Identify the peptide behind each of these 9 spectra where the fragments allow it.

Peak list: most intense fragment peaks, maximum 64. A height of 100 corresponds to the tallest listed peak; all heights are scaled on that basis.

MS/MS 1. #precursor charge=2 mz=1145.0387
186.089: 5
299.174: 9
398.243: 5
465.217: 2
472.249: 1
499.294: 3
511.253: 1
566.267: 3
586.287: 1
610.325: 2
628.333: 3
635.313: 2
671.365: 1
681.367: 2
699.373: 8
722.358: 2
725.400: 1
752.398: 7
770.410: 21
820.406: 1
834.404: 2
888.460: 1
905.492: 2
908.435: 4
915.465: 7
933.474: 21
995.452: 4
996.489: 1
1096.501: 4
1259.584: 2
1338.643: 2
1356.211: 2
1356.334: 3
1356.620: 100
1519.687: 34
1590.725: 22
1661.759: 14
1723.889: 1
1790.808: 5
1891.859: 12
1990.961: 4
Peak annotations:
499.29: b4
915.47: b8
1259.58: y10
1356.62: y11-H2O
1790.81: y15
Candidate peptides:
- EQLKAVMDDFAAFVEKC[+57.0215]C[+57.0215]K, tentative, 60%

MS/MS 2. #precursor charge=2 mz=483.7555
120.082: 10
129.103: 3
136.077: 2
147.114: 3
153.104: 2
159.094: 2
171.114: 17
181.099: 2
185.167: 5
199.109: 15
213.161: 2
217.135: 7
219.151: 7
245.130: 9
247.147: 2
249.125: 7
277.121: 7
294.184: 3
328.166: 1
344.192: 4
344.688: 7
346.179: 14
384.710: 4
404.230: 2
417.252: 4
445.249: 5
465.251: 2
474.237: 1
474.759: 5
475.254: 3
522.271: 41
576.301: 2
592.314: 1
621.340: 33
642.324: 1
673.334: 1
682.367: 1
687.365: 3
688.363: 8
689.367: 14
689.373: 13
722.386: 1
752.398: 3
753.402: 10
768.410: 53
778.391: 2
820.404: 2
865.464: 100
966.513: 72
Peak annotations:
120.08: imm F
129.10: y1-H2O
147.11: y1
171.11: a2
181.10: b2-H2O
199.11: b2
217.14: internal PF-CO
219.15: internal FV-CO
245.13: internal PF
247.15: internal FV
294.18: y2
328.17: b3-H2O
346.18: b3
384.71: y7++
417.25: a4
445.25: b4
465.25: y4
474.76: prec-H2O++
522.27: y5
621.34: y6
673.33: b7
768.41: y7
820.40: b8
865.46: y8
966.51: prec
Candidate peptides:
- TPFVGGNFK, confident, 99%

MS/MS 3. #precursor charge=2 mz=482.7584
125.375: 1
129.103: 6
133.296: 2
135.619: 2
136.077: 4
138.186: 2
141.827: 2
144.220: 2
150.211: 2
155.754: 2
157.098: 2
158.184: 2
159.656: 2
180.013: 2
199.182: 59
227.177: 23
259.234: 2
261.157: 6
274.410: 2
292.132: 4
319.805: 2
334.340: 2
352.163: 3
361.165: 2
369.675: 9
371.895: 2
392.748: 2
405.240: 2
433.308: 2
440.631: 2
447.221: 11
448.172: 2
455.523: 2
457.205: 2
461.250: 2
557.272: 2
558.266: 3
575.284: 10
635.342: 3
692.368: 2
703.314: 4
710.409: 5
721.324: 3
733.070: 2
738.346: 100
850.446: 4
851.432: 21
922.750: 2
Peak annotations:
129.10: y1-H2O
136.08: imm Y
199.18: a2
227.18: b2
261.16: y2
292.13: internal YQ
361.17: y6-NH3++
369.68: y6++
447.22: y4
557.27: y5-H2O
575.28: y5
721.32: y6-NH3
738.35: y6
851.43: y7
Candidate peptides:
- LIYQGENK, confident, 99%

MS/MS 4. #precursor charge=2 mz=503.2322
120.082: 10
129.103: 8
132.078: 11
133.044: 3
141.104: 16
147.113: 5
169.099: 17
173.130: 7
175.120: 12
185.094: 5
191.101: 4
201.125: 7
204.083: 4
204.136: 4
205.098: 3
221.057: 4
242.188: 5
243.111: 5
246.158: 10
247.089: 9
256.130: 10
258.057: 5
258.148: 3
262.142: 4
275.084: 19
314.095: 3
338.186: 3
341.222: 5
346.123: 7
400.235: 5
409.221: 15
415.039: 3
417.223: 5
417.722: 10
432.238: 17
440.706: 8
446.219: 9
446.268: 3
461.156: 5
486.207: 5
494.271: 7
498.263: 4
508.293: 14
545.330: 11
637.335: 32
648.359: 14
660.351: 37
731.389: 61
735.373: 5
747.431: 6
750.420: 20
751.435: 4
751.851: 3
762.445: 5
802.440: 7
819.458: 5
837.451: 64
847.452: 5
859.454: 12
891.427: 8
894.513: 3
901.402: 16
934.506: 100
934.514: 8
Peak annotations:
133.04: imm C(cam)
175.12: y1
246.16: y2
247.09: a2
258.06: b2-NH3
275.08: b2
346.12: b3
432.24: y3
446.22: y7++
461.16: b4
545.33: y4
660.35: y5
731.39: y6
891.43: y7
Candidate peptides:
- NC[+57.0215]ADLWAR, confident, 99%

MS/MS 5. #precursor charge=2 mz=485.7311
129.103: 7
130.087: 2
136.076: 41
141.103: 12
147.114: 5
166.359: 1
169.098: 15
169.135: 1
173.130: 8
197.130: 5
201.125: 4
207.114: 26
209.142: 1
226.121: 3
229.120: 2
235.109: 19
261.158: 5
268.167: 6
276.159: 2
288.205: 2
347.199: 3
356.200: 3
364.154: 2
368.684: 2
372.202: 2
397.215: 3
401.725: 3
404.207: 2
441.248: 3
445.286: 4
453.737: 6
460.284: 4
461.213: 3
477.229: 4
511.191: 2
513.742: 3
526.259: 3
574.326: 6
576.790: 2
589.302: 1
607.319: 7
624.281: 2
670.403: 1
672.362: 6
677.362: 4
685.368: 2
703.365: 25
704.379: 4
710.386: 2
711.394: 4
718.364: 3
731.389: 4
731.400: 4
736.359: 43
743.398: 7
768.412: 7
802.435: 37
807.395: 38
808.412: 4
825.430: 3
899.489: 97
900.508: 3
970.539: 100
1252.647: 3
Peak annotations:
129.10: y1-H2O
130.09: y1-NH3
136.08: imm Y
147.11: y1
207.11: a2
235.11: b2
276.16: y2
347.20: y3
364.15: b3
368.68: y6++
372.20: y7-CH4SO++
404.21: y7++
453.74: prec-CH4SO++
460.28: y4
461.21: internal AEM[+15.9949]L
477.23: prec-NH3++
511.19: b4
589.30: y5-H2O
607.32: y5
624.28: b5
672.36: y6-CH4SO
718.36: y6-H2O
736.36: y6
743.40: y7-CH4SO
807.40: y7
Candidate peptides:
- YAEM[+15.9949]LAEK, confident, 99%

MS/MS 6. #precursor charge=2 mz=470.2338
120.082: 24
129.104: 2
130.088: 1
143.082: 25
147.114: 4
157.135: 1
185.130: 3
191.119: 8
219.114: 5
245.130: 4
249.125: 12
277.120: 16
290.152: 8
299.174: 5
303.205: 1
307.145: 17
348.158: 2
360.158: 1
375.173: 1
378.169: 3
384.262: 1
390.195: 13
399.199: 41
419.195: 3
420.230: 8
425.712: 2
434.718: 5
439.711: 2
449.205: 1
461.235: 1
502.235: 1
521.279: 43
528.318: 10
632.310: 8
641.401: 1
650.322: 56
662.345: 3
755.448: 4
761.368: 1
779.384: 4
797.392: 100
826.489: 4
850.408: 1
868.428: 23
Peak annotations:
120.08: imm F
129.10: y1-H2O
130.09: y1-NH3
143.08: b2
147.11: y1
191.12: internal AF-CO
219.11: internal AF
249.13: internal FE-CO
277.12: internal FE
290.15: b3
307.15: y2
348.16: internal AFE
360.16: internal FET-H2O
375.17: internal TLC[+57.0215]
378.17: internal FET
390.20: y6-H2O++
399.20: y6++
419.20: b4
420.23: y3
425.71: y7-H2O++
434.72: y7++
449.21: internal AFET
461.24: prec-H2O++
502.24: b5-H2O
521.28: y4
632.31: y5-H2O
650.32: y5
779.38: y6-H2O
797.39: y6
868.43: y7
Candidate peptides:
- AAFETLC[+57.0215]K, confident, 99%

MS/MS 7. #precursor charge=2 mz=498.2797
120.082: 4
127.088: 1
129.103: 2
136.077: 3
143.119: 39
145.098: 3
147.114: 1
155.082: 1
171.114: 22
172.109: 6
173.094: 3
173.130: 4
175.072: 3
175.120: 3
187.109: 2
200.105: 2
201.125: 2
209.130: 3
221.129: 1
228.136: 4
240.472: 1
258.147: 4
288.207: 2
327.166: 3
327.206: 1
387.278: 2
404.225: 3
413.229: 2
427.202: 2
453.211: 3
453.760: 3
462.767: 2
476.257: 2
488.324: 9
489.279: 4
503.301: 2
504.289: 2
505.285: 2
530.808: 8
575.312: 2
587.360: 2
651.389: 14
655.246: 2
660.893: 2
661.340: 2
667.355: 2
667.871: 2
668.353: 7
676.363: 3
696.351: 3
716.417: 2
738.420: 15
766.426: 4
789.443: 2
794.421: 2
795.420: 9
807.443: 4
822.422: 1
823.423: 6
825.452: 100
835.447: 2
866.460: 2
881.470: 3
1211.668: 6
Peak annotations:
136.08: imm Y
143.12: a2
171.11: b2
173.13: internal TV-CO
175.07: internal SS
175.12: y1
187.11: internal VS
201.13: internal TV
258.15: b3
288.21: y2
327.17: b4-H2O
387.28: y3
404.23: y7-H2O++
413.23: y7++
453.76: y8-H2O++
462.77: y8++
488.32: y4
489.28: prec-H2O++
651.39: y5
738.42: y6
807.44: y7-H2O
825.45: y7
Candidate peptides:
- AVSSYTVLR, confident, 99%

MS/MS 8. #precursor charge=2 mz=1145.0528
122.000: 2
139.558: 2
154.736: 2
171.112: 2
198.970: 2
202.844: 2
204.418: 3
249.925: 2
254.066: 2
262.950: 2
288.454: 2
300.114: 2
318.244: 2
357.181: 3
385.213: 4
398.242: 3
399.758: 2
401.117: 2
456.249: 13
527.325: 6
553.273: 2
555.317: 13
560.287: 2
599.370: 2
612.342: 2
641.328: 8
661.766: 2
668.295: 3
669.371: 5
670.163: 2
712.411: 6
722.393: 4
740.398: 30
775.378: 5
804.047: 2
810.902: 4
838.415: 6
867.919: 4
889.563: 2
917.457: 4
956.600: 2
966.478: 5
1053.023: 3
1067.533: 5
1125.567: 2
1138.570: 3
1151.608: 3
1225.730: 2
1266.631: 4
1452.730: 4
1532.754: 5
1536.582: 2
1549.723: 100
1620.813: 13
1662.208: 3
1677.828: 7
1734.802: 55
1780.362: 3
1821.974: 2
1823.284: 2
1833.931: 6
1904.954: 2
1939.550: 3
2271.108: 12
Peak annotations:
171.11: b2
385.21: b4
456.25: b5
527.33: a6
555.32: b6
612.34: b7
668.30: y5
722.39: b9-H2O
740.40: b9
1549.72: y14
1734.80: y17
Candidate peptides:
- GLVDAVGGAPGEQATQGLDNYEK, fairly confident, 90%

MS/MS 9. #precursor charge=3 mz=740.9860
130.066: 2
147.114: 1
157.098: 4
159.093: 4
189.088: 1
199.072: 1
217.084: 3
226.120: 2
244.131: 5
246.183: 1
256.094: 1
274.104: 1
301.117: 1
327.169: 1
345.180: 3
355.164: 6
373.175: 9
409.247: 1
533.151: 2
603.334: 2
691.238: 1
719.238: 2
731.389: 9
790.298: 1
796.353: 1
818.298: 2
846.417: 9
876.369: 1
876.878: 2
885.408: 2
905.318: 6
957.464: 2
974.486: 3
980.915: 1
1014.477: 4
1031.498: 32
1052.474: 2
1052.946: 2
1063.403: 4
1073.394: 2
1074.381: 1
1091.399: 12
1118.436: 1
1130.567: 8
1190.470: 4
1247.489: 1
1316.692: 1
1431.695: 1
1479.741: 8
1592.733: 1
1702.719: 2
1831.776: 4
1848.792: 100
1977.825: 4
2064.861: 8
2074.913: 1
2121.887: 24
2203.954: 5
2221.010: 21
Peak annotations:
147.11: y1
157.10: b2
159.09: imm W
189.09: internal SE-CO
199.07: internal SE-H2O
217.08: internal SE
226.12: b3-H2O
244.13: b3
246.18: y2
256.09: internal GSE-H2O
274.10: internal GSE
301.12: internal GQD
345.18: a4
355.16: b4-H2O
373.18: b4
409.25: y3
533.15: internal PC[+57.0215]C[+57.0215]D
603.33: y5
731.39: y7
790.30: b7
796.35: y14++
818.30: internal PC[+57.0215]C[+57.0215]DWV
846.42: y8
876.37: y15++
876.88: y15++ iso1
905.32: b8
980.92: y17-NH3++
1014.48: y10-NH3
1031.50: y10
1063.40: a9
1073.39: b9-H2O
1091.40: b9
1130.57: y11
1190.47: b10
1247.49: b11
1831.78: y16-NH3
1848.79: y16
1977.83: y17
2064.86: y18
2121.89: y19
Candidate peptides:
- VGSEPC[+57.0215]C[+57.0215]DWVGQDGAGHYVK, confident, 99%

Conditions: The sample analysed here came from Diplonema papillatum. The proteins were cleaved with trypsin. The peptides were measured on LTQ Orbitrap Elite. Processing: isotope clusters collapsed and converted to charge 1; other peaks left as measured.